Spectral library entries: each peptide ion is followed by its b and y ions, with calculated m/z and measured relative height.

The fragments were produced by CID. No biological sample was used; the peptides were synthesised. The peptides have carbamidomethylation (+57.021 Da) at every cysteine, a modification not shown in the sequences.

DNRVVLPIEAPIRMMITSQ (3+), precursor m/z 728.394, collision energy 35
230.077:0.002 <b2>
234.108:0.038 <y2>
243.127:0.012 <b4++>
335.156:0.087 <y3>
349.203:0.002 <b6++>
386.178:0.002 <b3>
397.730:0.016 <b7++>
448.240:0.062 <y4>
454.272:0.011 <b8++>
485.247:0.007 <b4>
490.257:0.002 <y8++>
518.793:0.024 <b9++>
538.783:0.038 <y9++>
554.311:0.114 <b10++>
579.281:0.024 <y5>
584.315:0.024 <b5>
602.838:0.009 <b11++>
638.823:0.046 <y11++>
659.380:0.021 <b12++>
695.365:0.016 <y12++>
697.399:0.050 <b6>
710.321:0.215 <y6>
737.430:0.040 <b13++>
743.891:0.031 <y13++>
794.452:0.005 <b7>
800.433:0.028 <y14++>
802.951:0.058 <b14++>
849.968:0.024 <y15++>
866.422:0.020 <y7>
868.471:0.376 <b15++>
899.502:0.011 <y16++>
907.536:0.024 <b8>
925.013:1.000 <b16++>
975.537:0.498 <b17++>
979.506:0.019 <y8>
1019.053:0.702 <b18++>
1034.574:0.005 <y18++>
1036.579:0.021 <b9>
1076.559:0.060 <y9>
1107.616:0.022 <b10>
1147.596:0.011 <y10>
1204.668:0.001 <b11>
1276.639:0.005 <y11>
1317.753:0.001 <b12>
1389.723:0.001 <y12>
1486.776:0.001 <y13>
1604.894:0.001 <b14>

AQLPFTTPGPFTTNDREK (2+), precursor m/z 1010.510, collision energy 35
313.187:0.011 <b3>
410.240:0.004 <b4>
432.257:0.073 <y3>
547.283:0.015 <y4>
554.275:0.004 <y9++>
557.308:0.012 <b5>
582.786:0.004 <y10++>
631.312:0.031 <y11++>
658.356:0.026 <b6>
661.326:0.023 <y5>
681.836:0.022 <y12++>
732.360:0.030 <y13++>
759.404:0.094 <b7>
762.374:0.037 <y6>
805.894:0.019 <y14++>
854.420:0.913 <y15++>
856.456:0.016 <b8>
863.422:0.060 <y7>
872.936:0.013 <b16++>
910.963:0.345 <y16++>
913.478:0.018 <b9>
937.458:0.027 <b17++>
1107.543:0.073 <y9>
1157.599:0.013 <b11>
1164.564:0.066 <y10>
1258.647:0.011 <b12>
1261.617:1.000 <y11>
1359.694:0.008 <b13>
1362.665:0.176 <y12>
1463.713:0.111 <y13>
1473.737:0.012 <b14>
1588.764:0.036 <b15>
1610.781:0.028 <y14>
1707.834:0.174 <y15>
1744.865:0.009 <b16>
1820.918:0.010 <y16>
1873.908:0.005 <b17>
1948.976:0.001 <y17>

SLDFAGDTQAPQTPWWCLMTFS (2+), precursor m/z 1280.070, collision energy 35
463.219:0.011 <b4>
485.206:0.022 <y4>
534.256:0.048 <b5>
591.277:0.020 <b6>
598.291:0.014 <y5>
706.304:0.089 <b7>
758.321:0.051 <y6>
807.352:0.095 <b8>
935.411:0.249 <b9>
944.400:0.069 <y7>
1006.448:1.000 <b10>
1103.500:0.054 <b11>
1130.480:0.058 <y8>
1231.559:0.059 <b12>
1328.580:0.033 <y10>
1332.607:0.132 <b13>
1429.659:0.019 <b14>
1553.692:0.390 <y12>
1615.739:0.044 <b15>
1624.729:0.075 <y13>
1801.818:0.051 <b16>
1853.835:0.013 <y15>
1961.849:0.017 <b17>
1968.862:0.007 <y16>

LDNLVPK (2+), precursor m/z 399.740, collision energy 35
147.113:0.038 <y1>
229.118:0.314 <b2>
244.166:1.000 <y2>
285.684:0.010 <y5++>
343.161:0.333 <b3>
343.198:0.333 <y6++>
343.234:0.333 <y3>
456.245:0.232 <b4>
456.318:0.232 <y4>
555.314:0.484 <b5>
570.361:0.787 <y5>
652.366:0.047 <b6>
685.388:0.366 <y6>

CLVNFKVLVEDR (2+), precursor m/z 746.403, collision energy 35
274.122:0.270 <b2>
290.146:0.338 <y2>
373.190:0.371 <b3>
381.702:0.034 <b6++>
419.188:0.296 <y3>
429.756:0.061 <y7++>
431.236:0.018 <b7++>
487.233:0.135 <b4>
503.290:0.070 <y8++>
518.257:0.485 <y4>
537.312:0.030 <b9++>
560.311:0.196 <y9++>
609.846:0.785 <y10++>
631.341:0.864 <y5>
634.302:0.308 <b5>
659.347:0.081 <b11++>
666.388:0.163 <y11++>
730.409:1.000 <y6>
762.397:0.050 <b6>
858.504:0.840 <y7>
861.465:0.337 <b7>
974.549:0.203 <b8>
1005.573:0.423 <y8>
1073.618:0.211 <b9>
1119.616:0.829 <y9>
1202.660:0.317 <b10>
1218.684:0.461 <y10>
1317.687:0.716 <b11>
1331.768:0.011 <y11>

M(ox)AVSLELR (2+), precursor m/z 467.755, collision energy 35
175.119:0.022 <y1>
219.080:0.311 <b2>
265.668:0.001 <y4++>
288.203:0.128 <y2>
318.148:0.491 <b3>
358.719:0.010 <y6++>
394.237:0.001 <y7++>
405.180:0.048 <b4>
417.246:0.137 <y3>
518.264:0.022 <b5>
530.330:0.115 <y4>
617.362:1.000 <y5>
647.307:0.045 <b6>
716.430:0.436 <y6>
760.391:0.014 <b7>
787.467:0.042 <y7>

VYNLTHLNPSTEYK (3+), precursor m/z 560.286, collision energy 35
263.139:0.066 <b2>
270.637:0.001 <y4++>
310.176:0.025 <y2>
314.153:0.001 <y5++>
362.679:0.048 <y6++>
364.690:0.002 <b6++>
377.182:0.023 <b3>
419.701:0.005 <y7++>
421.232:0.004 <b7++>
439.219:0.002 <y3>
476.243:0.005 <y8++>
478.253:0.038 <b8++>
490.266:0.018 <b4>
526.780:0.007 <b9++>
540.266:0.012 <y4>
544.772:0.024 <y9++>
570.296:0.004 <b10++>
591.314:0.003 <b5>
595.296:0.121 <y10++>
620.820:0.002 <b11++>
627.298:0.007 <y5>
651.838:0.092 <y11++>
685.341:0.006 <b12++>
708.859:1.000 <y12++>
724.351:0.085 <y6>
728.373:0.009 <b6>
766.873:0.001 <b13++>
790.391:0.214 <y13++>
838.394:0.011 <y7>
841.457:0.006 <b7>
951.478:0.005 <y8>
955.500:0.019 <b8>
1052.552:0.001 <b9>
1088.537:0.002 <y9>
1139.584:0.001 <b10>
1189.585:0.001 <y10>
1240.632:0.001 <b11>
1302.669:0.001 <y11>
1416.712:0.001 <y12>

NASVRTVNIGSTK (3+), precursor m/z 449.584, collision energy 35
147.113:0.006 <y1>
168.100:0.001 <y3++>
186.087:0.070 <b2>
196.611:0.001 <y4++>
248.160:0.001 <y2>
253.153:0.003 <y5++>
264.648:0.003 <b5++>
273.119:0.008 <b3>
310.174:0.012 <y6++>
315.172:0.002 <b6++>
335.193:0.006 <y3>
359.708:0.002 <y7++>
364.706:0.023 <b7++>
372.188:0.025 <b4>
392.214:0.034 <y4>
410.232:0.001 <y8++>
421.728:0.007 <b8++>
478.270:0.008 <b9++>
488.283:0.035 <y9++>
505.298:0.011 <y5>
528.289:0.001 <b5>
537.817:0.140 <y10++>
550.296:0.001 <b11++>
581.333:1.000 <y11++>
600.820:0.003 <b12++>
616.852:0.076 <y12++>
619.341:0.051 <y6>
629.337:0.007 <b6>
718.409:0.002 <y7>
728.405:0.009 <b7>
819.457:0.001 <y8>
842.448:0.001 <b8>
1012.553:0.001 <b10>

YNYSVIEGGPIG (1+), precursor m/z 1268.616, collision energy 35
400.219:0.027 <y5>
441.177:0.032 <b3>
528.209:0.021 <b4>
529.262:0.192 <y6>
627.277:0.087 <b5>
642.346:0.443 <y7>
740.361:0.140 <b6>
741.414:0.092 <y8>
828.446:0.086 <y9>
869.404:0.320 <b7>
926.425:0.233 <b8>
983.447:0.708 <b9>
991.509:0.141 <y10>
1080.500:0.067 <b10>
1105.552:0.006 <y11>
1193.584:1.000 <b11>

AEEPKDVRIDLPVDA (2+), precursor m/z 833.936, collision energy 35
304.150:0.006 <y3>
330.130:0.018 <b3>
385.190:0.004 <b7++>
401.203:0.186 <y4>
427.182:0.008 <b4>
449.753:0.001 <y8++>
463.241:0.001 <b8++>
499.287:0.002 <y9++>
514.287:0.145 <y5>
555.277:0.009 <b5>
577.296:0.076 <b10++>
620.848:0.015 <y11++>
629.314:0.009 <y6>
633.838:0.083 <b11++>
669.375:0.408 <y12++>
670.304:0.195 <b6>
682.364:0.066 <b12++>
731.899:0.272 <b13++>
733.896:0.073 <y13++>
742.398:0.015 <y7>
769.373:0.045 <b7>
789.412:1.000 <b14++>
798.417:0.084 <y14++>
898.499:0.056 <y8>
925.474:0.035 <b8>
997.568:0.169 <y9>
1038.558:0.036 <b9>
1112.595:0.076 <y10>
1153.585:0.240 <b10>
1240.690:0.010 <y11>
1266.669:0.318 <b11>
1337.742:0.075 <y12>
1363.722:0.001 <b12>
1462.790:0.003 <b13>
1466.785:0.005 <y13>